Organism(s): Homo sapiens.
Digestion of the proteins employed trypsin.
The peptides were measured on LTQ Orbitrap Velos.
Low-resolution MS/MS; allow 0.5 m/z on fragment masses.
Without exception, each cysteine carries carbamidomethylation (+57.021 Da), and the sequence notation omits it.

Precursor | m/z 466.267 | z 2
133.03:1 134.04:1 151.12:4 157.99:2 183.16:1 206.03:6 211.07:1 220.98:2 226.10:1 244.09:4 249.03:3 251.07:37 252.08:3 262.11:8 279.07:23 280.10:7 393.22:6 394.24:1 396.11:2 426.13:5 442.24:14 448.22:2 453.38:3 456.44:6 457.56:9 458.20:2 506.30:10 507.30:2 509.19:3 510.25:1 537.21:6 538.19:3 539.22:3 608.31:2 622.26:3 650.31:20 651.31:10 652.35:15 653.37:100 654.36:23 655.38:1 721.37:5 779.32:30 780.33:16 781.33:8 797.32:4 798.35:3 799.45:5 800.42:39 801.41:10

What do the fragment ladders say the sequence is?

Precursor: m/z 466.267; charge: 2+; neutral mass: 930.519 Da.

The y ladder begins at 19.018 (water plus a proton) and is read from the C-terminus:
y 151.12: +132.10 = a stretch of undetermined residues
y 280.10: +128.98 = E
y 393.22: +113.12 = L/I
y 506.30: +113.08 = L/I
y 653.37: +147.07 = F
y 800.42: +147.05 = F
Interval from the last y ion to the full peptide (MH+): 131.11 = M

From a start of one proton (1.007), the b ions read from the N-terminal end:
b2 279.07: +278.06 = a gap, perhaps D + Y, or F + M, or M + M(+15.99)
b3 426.13: +147.06 = F
b4 539.22: +113.09 = L/I
b5 652.35: +113.13 = L/I
b6 781.33: +128.98 = E
From the last b ion up to MH+ less water: 132.19 = a stretch of undetermined residues

So far the sequence reads MFFLLE[132.10], with masses in place of the unread parts. L stands for leucine or isoleucine, which have the same mass.

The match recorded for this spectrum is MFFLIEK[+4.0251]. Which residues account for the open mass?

The gap of 132.10 is K[+4.0251], calculated 132.120.
Total: 930.519 Da calculated, 930.519 Da from the precursor.

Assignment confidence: 0.99
Labelled peaks: 151.12 = y1; 251.07 = a2; 262.11 = y2-H2O; 279.07 = b2; 280.10 = y2; 393.22 = y3; 394.24 = y3 13C; 426.13 = b3; 506.30 = y4; 507.30 = y4 13C; 539.22 = b4; 652.35 = b5; 653.37 = y5; 654.36 = y5 13C; 781.33 = b6; 800.42 = y6; 801.41 = y6 13C